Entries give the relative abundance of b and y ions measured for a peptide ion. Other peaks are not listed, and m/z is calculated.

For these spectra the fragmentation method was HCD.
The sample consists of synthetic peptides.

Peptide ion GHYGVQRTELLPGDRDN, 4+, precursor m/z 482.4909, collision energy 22
133.061	4	y1
195.088	4	b2
337.149	87	y6²⁺
343.502	1	b9³⁺
358.151	2	b3
393.691	1	y7²⁺
404.189	1	y3
415.172	1	b4
450.233	2	y8²⁺
451.242	1	b12³⁺
514.241	1	b5
514.749	27	b9²⁺
514.754	27	y9²⁺
519.216	2	y4
560.625	1	b15³⁺
571.291	100	b10²⁺
576.237	12	y5
627.833	38	b11²⁺
673.290	43	y6
1028.491	1	b9
1028.501	1	y9
1141.575	1	b10

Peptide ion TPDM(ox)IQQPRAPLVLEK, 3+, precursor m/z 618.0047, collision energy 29
147.113	31	y1
199.108	18	b2
276.155	21	y2
314.135	9	b3
389.239	15	y3
461.170	12	b4
488.308	5	y4
511.821	15	y9²⁺
574.254	7	b5
575.851	20	y10²⁺
639.880	47	y11²⁺
682.853	21	b12²⁺
696.422	45	y12²⁺
698.445	5	y6
702.313	4	b6
732.387	32	b13²⁺
769.940	43	y13²⁺
788.929	9	b14²⁺
827.453	100	y14²⁺
853.451	9	b15²⁺
875.980	25	y15²⁺
1022.636	7	y9

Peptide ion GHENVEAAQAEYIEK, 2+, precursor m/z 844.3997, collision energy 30
147.113	11	y1
195.088	100	b2
276.155	22	y2
324.130	47	b3
369.164	1	b7²⁺
389.239	18	y3
404.683	5	b8²⁺
438.173	26	b4
468.712	5	b9²⁺
504.231	8	b10²⁺
537.242	39	b5
552.303	27	y4
568.752	4	b11²⁺
650.284	1	b12²⁺
666.284	19	b6
681.345	13	y5
737.321	14	b7
752.383	18	y6
808.358	16	b8
815.889	8	y14²⁺
880.441	13	y7
936.417	9	b9
951.478	21	y8
1007.454	9	b10
1022.515	26	y9
1136.497	17	b11
1151.558	46	y10
1250.626	15	y11
1299.560	13	b12
1364.669	26	y12
1412.644	5	b13
1493.712	26	y13
1541.687	2	b14

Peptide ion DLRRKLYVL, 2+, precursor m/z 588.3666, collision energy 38
132.102	5	y1
229.118	2	b2
231.170	7	y2
335.211	7	b5²⁺
391.753	3	b6²⁺
473.285	9	b7²⁺
474.311	30	y7²⁺
530.853	100	y8²⁺
541.320	3	b4
791.514	3	y6

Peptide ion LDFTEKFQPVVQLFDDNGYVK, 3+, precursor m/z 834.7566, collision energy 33
147.113	16	y1
229.118	36	b2
246.181	17	y2
376.187	12	b3
409.245	10	y3
466.266	19	y4
477.234	7	b4
505.253	14	b8²⁺
553.779	15	b9²⁺
580.309	38	y5
603.314	9	b10²⁺
606.277	14	b5
652.848	4	b11²⁺
695.336	32	y6
734.372	10	b6
747.385	3	y13²⁺
810.363	52	y7
881.440	25	b7
957.431	100	y8
1009.499	80	b8
1070.515	57	y9
1198.574	21	y10
1205.620	16	b10
1297.642	25	y11
1304.688	7	b11
1432.747	4	b12
1493.763	7	y13

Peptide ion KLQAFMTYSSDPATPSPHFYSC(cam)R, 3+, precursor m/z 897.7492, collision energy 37
175.119	22	y1
370.245	10	b3
422.182	16	y3
435.190	24	y6²⁺
483.716	26	y7²⁺
575.759	9	y9²⁺
585.245	25	y4
626.282	10	y10²⁺
719.391	9	b6
732.313	34	y5
820.439	14	b7
869.372	9	y6
966.425	51	y7
983.502	10	b8
1053.457	24	y8
1054.001	12	b19²⁺
1150.510	100	y9
1251.557	17	y10
1272.593	25	b11
1419.647	21	y12

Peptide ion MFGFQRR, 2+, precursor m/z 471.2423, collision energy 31
175.119	100	y1
279.116	43	b2
303.677	11	y4²⁺
331.220	6	y2
332.188	36	y5²⁺
336.138	28	b3
405.722	83	y6²⁺
459.279	7	y3
483.206	3	b4
606.347	7	y4
663.369	59	y5
767.366	45	b6
810.437	32	y6